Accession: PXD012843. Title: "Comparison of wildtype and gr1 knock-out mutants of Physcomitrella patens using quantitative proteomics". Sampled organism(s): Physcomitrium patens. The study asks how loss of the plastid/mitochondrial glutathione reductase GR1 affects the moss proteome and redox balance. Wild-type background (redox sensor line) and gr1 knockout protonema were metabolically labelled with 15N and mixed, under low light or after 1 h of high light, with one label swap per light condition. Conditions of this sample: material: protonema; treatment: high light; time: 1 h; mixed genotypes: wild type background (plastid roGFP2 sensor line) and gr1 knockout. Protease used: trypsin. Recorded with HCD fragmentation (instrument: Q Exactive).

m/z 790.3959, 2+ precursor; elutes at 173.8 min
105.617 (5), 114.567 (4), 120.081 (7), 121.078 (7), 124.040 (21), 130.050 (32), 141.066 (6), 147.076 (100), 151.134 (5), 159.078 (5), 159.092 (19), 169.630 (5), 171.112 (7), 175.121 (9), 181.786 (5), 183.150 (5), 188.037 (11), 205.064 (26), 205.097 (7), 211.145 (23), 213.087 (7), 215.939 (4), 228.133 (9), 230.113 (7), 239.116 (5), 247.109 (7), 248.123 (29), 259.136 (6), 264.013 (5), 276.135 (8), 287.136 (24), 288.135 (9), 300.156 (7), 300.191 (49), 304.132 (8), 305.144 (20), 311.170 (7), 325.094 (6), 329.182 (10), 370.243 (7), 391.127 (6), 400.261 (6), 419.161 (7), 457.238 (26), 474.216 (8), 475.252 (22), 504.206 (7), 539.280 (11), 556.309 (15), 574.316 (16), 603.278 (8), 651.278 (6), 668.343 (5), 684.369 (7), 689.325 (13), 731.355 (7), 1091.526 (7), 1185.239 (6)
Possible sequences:
  GM(ox)VDALFQGAVGLGTQ (near certain, 99%)
Chemical formula: C68H110N18O23S
Share of listed intensity explained: 58%
Precursor neutral mass: 1578.777 Da
Specificity: one end was not made by the enzyme
Peak assignments:
120.081 → imm F
130.050 → y(1)-NH3
141.066 → b(2)-CH4SO
147.076 → y(1)
159.078 → internal GT
171.112 → internal AV
205.064 → b(2)
228.133 → internal GAV
230.113 → y(2)-H2O
247.109 → internal M(ox)V
248.123 → y(2)
276.135 → a(3)
287.136 → y(3)-H2O
300.156 → internal DAL
304.132 → b(3)
305.144 → y(3)
329.182 → internal GLGT
419.161 → b(4)
457.238 → y(5)-H2O
475.252 → y(5)
539.280 → b(6)-CH4SO
556.309 → y(6)-H2O
574.316 → y(6)
603.278 → b(6)
684.369 → y(8)-H2O